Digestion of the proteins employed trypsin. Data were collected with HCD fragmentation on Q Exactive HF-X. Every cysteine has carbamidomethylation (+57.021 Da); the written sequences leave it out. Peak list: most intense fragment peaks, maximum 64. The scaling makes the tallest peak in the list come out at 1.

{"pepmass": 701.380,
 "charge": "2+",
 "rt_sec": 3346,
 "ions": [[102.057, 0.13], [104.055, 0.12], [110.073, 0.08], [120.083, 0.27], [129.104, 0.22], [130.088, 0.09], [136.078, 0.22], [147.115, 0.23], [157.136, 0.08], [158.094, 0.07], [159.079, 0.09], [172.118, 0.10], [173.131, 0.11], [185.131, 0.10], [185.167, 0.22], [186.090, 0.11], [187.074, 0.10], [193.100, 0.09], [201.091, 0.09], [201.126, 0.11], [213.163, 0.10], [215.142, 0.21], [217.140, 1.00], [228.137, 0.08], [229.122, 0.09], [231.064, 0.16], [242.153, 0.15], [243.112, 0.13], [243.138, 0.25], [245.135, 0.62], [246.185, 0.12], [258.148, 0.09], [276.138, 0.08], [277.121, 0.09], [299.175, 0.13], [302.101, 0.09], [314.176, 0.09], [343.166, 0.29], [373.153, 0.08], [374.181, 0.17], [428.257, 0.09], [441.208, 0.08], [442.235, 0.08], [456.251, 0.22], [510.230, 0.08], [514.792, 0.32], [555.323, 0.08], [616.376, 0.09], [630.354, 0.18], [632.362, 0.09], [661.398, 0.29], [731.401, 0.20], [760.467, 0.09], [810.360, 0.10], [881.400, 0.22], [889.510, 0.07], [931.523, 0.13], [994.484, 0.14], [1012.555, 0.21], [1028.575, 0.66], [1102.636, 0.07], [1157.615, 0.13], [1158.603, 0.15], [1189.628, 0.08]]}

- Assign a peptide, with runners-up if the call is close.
  MLEPSIDNLLEK [confident, 99%]

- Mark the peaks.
  102.057 immonium E | 104.055 immonium M | 129.104 y1-H2O | 130.088 y1-NH3 | 147.115 y1 | 217.140 a2 | 245.135 b2 | 258.148 y2-H2O | 343.166 int. IDN | 374.181 b3 | 456.251 int. IDNL | 514.792 y9(2+) | 616.376 y5 | 731.401 y6 | 931.523 y8 | 1028.575 y9 | 1157.615 y10

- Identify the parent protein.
  DNA-directed RNA polymerase subunit omega (rpoZ, A0AAW9K9V3, Carnobacterium maltaromaticum), residues 2 to 13.

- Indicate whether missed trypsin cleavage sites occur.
  Missed cleavages: none.

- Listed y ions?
  y1, y5, y6, y8, y9 and y10.

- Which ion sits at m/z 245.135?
  It is b2 at m/z 245.135: the first 2 residues (ML), charge 1+.